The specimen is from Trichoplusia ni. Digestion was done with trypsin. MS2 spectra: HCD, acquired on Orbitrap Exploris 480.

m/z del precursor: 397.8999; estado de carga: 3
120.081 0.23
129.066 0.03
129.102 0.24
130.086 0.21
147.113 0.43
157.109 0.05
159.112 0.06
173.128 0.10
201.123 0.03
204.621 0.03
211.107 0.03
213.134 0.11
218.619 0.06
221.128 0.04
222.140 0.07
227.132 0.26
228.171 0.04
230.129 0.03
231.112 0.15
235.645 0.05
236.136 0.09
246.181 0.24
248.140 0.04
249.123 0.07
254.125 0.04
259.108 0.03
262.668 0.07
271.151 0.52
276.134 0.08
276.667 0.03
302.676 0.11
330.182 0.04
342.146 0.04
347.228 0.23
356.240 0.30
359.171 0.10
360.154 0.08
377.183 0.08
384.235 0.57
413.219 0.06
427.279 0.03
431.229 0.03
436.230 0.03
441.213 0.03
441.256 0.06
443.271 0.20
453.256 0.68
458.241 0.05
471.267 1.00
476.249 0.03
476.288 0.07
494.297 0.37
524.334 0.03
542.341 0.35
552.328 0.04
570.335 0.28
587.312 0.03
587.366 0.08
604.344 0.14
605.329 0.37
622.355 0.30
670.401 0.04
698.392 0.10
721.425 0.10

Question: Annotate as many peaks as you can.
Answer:
147.113	y1
246.181	y2
347.228	y3
494.297	y4
622.355	y5
721.425	y6
271.151	b2
384.235	b3
471.267	b4
236.136	b4^2
570.335	b5
698.392	b6
129.102	y1-H2O
130.086	y1-NH3
228.171	y2-H2O
476.288	y4-H2O
604.344	y5-H2O
605.329	y5-NH3
302.676	y5-H2O^2
254.125	b2-NH3
453.256	b4-H2O
227.132	b4-H2O^2
552.328	b5-H2O
276.667	b5-H2O^2
356.240	a3
443.271	a4
542.341	a5
670.401	a6
173.128	int(LS-CO)
201.123	int(LS)
221.128	int(FT-CO)
231.112	int(FT-H2O)
248.140	int(QF-CO)
249.123	int(FT)
276.134	int(QF)
359.171	int(QFT-H2O)
377.183	int(QFT)
476.249	int(VQFT)
120.081	F immonium

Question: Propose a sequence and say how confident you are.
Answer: RNLSVQFTVK [99%]

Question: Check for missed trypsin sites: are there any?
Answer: 1, namely after R1.

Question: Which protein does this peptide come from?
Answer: Double-stranded RNA-binding protein Staufen homolog 2 (LOC113496517, A0A7E5VTG6), residues 423 to 432.

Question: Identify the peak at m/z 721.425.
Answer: That's y6 at m/z 721.425, in other words the last 6 residues (VQFTVK), charge 1+.

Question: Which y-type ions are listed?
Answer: y1, y2, y3, y4, y5 and y6.